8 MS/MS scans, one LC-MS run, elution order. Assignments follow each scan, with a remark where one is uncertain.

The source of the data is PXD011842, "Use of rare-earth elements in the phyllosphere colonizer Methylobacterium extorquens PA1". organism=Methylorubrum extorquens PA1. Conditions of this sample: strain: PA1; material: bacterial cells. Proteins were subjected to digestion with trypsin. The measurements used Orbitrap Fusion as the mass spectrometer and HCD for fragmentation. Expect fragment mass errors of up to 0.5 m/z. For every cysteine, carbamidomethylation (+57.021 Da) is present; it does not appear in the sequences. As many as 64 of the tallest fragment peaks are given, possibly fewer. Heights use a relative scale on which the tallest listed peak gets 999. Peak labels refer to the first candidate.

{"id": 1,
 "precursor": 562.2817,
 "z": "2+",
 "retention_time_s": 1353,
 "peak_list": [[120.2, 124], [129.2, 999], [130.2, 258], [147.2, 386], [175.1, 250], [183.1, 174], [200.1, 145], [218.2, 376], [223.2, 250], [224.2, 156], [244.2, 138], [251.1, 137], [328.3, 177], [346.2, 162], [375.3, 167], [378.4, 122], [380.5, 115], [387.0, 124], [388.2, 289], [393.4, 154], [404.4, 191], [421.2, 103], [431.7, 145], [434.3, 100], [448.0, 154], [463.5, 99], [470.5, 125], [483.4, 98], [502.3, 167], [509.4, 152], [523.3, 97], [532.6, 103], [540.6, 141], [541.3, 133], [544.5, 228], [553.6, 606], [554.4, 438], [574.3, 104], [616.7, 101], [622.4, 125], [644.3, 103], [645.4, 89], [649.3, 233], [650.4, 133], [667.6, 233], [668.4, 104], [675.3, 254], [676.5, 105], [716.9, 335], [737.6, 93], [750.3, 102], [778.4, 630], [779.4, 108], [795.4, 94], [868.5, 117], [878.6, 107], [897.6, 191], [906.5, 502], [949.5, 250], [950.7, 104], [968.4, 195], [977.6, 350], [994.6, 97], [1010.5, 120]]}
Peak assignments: 120.2 (imm(F)), 129.2 (y1-H2O), 147.2 (y1), 218.2 (y2), 328.3 (y3-H2O), 346.2 (y3), 502.3 (b4), 553.6 (precursor-H2O²⁺), 622.4 (y5), 649.3 (b5), 778.4 (b6), 779.4 (b6 isotope), 868.5 (y7), 906.5 (b7), 977.6 (b8)
Candidate peptides:
1) VRDMFEQAK, probability 85%
Monoisotopic mass: 1122.5492 Da
Order not shown by the fragments: V1-R2, D3-M4

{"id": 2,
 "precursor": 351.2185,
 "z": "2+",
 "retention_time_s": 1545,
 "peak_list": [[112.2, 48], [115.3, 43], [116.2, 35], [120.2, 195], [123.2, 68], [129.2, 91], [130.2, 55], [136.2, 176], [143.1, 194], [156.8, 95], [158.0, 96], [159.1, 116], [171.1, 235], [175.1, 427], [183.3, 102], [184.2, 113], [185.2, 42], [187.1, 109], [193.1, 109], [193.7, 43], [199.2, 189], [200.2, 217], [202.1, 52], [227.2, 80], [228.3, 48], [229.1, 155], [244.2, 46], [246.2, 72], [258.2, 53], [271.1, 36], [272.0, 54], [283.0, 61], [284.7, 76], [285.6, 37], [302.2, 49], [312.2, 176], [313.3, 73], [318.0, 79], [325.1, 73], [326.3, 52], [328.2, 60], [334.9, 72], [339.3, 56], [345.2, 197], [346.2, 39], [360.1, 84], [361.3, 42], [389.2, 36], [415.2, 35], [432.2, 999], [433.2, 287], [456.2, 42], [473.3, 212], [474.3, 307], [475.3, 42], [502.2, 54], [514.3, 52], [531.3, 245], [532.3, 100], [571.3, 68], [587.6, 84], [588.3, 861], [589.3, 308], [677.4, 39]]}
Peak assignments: 143.1 (a2), 171.1 (b2), 175.1 (y1), 246.2 (y2), 328.2 (y3-NH3), 345.2 (y3), 432.2 (y4), 433.2 (y4 isotope), 456.2 (b5), 514.3 (y5-NH3), 531.3 (y5), 532.3 (y5 isotope), 571.3 (y6-NH3), 588.3 (y6), 589.3 (y6 isotope)
Candidate peptides:
1) LGVSVAR, probability 98%
Monoisotopic mass: 700.4232 Da
Order not shown by the fragments: none

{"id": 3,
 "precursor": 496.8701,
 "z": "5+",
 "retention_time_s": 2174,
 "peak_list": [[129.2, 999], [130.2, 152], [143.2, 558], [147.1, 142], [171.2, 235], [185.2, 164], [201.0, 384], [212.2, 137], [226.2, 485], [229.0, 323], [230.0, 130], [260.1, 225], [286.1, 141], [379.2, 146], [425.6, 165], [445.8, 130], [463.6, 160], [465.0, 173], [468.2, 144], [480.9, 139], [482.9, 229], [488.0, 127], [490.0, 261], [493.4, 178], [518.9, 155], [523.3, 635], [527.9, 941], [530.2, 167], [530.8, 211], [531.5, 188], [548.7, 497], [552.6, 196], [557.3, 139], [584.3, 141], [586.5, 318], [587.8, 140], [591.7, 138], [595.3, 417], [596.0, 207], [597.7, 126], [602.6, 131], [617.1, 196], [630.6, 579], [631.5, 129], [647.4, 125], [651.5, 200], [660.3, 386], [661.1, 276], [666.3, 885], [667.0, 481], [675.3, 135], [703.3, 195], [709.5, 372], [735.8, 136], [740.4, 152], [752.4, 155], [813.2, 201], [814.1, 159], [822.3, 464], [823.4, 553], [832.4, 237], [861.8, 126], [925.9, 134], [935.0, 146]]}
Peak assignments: none made
Candidate peptides: no confident match

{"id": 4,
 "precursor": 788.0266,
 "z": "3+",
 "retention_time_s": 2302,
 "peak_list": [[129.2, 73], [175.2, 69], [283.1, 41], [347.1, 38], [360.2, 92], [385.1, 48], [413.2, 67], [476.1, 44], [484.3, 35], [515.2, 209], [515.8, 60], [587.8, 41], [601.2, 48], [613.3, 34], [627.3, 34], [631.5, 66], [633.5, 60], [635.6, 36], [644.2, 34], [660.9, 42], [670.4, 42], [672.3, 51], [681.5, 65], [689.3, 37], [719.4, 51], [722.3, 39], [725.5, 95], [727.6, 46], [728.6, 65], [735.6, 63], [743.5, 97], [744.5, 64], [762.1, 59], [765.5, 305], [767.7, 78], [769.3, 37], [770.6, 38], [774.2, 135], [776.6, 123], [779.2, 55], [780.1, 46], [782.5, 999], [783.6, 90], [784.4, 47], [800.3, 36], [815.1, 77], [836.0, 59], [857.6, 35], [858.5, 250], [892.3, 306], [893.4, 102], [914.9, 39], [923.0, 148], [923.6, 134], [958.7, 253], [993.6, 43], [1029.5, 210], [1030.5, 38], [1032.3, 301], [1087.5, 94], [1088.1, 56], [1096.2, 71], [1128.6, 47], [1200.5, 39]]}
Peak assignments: none made
Candidate peptides: no peptide assigned

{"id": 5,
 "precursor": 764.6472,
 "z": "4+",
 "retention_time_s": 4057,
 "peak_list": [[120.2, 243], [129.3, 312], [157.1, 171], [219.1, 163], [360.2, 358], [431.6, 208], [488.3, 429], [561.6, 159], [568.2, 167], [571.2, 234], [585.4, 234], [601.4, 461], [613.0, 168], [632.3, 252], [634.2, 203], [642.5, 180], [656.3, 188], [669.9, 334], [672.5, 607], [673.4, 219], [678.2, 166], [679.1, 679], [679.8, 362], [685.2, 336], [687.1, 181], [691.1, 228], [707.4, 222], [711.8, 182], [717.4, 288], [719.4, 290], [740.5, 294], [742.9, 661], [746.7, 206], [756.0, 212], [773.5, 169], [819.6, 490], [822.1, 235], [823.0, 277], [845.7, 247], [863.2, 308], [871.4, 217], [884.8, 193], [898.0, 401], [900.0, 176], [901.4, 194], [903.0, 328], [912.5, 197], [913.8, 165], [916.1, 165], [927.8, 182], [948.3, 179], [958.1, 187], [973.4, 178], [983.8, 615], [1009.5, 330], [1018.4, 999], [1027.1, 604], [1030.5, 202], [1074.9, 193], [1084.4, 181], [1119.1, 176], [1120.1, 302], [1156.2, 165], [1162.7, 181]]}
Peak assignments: 120.2 (imm(F)), 157.1 (y1-H2O), 360.2 (y3), 488.3 (y4), 601.4 (y5), 632.3 (a6 or b19³⁺), 634.2 (y19³⁺), 656.3 (b20³⁺), 672.5 (y6), 673.4 (y6 isotope), 685.2 (b21³⁺), 691.1 (b13²⁺), 719.4 (y22³⁺), 746.7 (b23³⁺), 773.5 (b7), 819.6 (y7), 901.4 (b8), 912.5 (b18²⁺), 948.3 (b19²⁺), 983.8 (b20²⁺), 1027.1 (b21²⁺), 1119.1 (b23²⁺)
Candidate peptides:
1) MKVGDELKPSASHSLDAGAASLAFALQANR, probability 98%
Monoisotopic mass: 3054.5557 Da
Order not shown by the fragments: M1-L7, P9-A11, S12-H13, S14-G18, L22-A23, A28-R30

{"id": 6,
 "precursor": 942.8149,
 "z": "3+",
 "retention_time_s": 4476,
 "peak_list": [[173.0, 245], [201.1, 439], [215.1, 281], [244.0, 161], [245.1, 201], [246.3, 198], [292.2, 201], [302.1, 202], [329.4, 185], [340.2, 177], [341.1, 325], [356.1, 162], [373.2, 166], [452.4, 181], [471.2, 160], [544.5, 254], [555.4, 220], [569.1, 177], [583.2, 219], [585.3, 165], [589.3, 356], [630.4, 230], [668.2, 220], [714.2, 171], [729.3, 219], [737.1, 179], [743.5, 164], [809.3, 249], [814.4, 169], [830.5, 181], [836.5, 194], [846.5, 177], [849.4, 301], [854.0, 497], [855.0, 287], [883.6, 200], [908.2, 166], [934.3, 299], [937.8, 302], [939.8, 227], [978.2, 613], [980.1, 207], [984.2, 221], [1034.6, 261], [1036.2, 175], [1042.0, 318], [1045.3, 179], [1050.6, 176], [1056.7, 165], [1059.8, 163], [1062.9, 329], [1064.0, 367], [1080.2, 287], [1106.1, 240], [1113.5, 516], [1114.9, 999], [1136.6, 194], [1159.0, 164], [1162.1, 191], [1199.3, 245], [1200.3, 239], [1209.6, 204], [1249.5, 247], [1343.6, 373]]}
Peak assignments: none made
Candidate peptides: unknown

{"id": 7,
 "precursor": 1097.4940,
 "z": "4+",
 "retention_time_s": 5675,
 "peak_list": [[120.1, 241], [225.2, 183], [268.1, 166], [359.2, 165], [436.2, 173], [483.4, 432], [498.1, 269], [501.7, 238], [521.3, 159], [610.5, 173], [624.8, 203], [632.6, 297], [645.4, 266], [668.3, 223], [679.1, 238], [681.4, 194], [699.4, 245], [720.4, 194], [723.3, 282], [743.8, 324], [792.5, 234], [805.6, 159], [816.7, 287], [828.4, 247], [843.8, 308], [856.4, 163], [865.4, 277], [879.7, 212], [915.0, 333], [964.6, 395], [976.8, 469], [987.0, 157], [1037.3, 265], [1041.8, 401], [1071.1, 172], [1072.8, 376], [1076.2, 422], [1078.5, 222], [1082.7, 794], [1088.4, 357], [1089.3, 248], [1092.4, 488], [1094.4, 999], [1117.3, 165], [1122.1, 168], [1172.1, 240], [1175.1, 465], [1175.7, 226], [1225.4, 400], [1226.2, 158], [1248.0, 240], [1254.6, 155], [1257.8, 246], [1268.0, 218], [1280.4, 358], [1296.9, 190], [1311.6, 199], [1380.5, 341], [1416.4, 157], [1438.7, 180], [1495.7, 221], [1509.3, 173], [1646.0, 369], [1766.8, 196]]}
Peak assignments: none made
Candidate peptides: not identified

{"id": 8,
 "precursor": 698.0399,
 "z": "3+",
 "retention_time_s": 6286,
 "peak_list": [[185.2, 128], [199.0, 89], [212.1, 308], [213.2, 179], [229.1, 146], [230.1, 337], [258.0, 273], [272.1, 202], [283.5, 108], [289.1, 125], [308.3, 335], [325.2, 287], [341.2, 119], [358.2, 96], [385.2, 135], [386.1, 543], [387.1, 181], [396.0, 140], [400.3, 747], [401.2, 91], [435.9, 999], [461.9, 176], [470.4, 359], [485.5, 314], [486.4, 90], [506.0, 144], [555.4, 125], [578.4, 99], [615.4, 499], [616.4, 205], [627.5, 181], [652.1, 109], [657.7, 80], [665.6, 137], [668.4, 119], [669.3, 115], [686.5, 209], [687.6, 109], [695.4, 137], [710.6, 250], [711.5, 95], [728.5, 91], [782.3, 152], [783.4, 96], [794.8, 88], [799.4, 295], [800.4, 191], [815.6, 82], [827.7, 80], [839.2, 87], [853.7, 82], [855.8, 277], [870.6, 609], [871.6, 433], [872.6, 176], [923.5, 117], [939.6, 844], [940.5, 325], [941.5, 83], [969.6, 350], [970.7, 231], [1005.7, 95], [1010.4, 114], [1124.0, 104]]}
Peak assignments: none made
Candidate peptides: unidentified